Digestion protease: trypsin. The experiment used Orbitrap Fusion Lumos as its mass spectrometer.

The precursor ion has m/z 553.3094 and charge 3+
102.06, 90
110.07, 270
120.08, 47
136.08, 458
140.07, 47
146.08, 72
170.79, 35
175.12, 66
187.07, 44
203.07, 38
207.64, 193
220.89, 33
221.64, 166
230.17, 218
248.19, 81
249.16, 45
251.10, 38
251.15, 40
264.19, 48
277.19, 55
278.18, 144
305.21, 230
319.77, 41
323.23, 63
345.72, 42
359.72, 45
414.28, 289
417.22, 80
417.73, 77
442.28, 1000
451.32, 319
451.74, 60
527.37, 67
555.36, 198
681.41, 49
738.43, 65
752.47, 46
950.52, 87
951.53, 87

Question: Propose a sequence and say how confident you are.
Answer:
- [TMTpro]-HLYDSGETK[TMTpro] (98%)

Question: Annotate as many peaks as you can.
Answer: 102.06 [immonium E], 110.07 [immonium H], 136.08 [immonium Y], 187.07 [internal-GE], 203.07 [internal-DS], 221.64 [b1²⁺], 278.18 [b2²⁺], 305.21 [cleaved tag], 414.28 [a1], 442.28 [b1], 451.32 [y1], 527.37 [a2], 555.36 [b2], 681.41 [y3], 738.43 [y4]

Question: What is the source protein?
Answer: [F-actin]-monooxygenase MICAL3 (Mical3, Q8CJ19), residues 486 to 494.

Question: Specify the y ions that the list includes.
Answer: y1, y3 and y4.

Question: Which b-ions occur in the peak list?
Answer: b1 and b2.